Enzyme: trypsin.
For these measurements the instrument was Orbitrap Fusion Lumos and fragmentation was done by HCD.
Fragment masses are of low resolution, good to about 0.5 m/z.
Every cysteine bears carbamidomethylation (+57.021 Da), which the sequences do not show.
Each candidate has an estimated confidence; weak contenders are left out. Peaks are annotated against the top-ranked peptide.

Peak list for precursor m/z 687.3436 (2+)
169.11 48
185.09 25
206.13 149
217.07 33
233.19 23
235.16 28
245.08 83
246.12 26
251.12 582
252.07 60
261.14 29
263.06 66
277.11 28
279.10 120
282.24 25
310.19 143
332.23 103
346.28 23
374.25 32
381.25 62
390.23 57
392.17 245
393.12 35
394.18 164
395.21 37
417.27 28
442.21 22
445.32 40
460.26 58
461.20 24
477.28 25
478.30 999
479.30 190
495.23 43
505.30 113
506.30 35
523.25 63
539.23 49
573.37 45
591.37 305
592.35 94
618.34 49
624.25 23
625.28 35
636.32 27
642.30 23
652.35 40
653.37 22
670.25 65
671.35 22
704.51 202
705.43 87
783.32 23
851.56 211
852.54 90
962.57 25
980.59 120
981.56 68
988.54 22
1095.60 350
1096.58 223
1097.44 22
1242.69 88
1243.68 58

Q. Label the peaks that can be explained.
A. 310.19 [y2], 381.25 [y3], 478.30 [y4], 591.37 [y5], 704.51 [y6], 851.56 [y7], 980.59 [y8], 1095.60 [y9], 1242.69 [y10], 279.10 [b2], 394.18 [b3], 523.25 [b4], 670.25 [b5], 783.32 [b6], 460.26 [y4-H2O], 573.37 [y5-H2O], 962.57 [y8-H2O], 261.14 [b2-H2O], 505.30 [b4-H2O], 652.35 [b5-H2O], 251.12 [a2], 495.23 [a4], 642.30 [a5], 395.21 [b3 isotope], 479.30 [y4 isotope], 506.30 [b4-H2O isotope], 592.35 [y5 isotope], 653.37 [b5-H2O isotope], 671.35 [b5 isotope], 705.43 [y6 isotope], 852.54 [y7 isotope], 981.56 [y8 isotope], 1096.58 [y9 isotope], 1243.68 [y10 isotope]

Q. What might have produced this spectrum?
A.
- MFDEFILPAYK | 99%

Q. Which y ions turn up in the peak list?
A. y2, y3, y4, y5, y6, y7, y8, y9 and y10.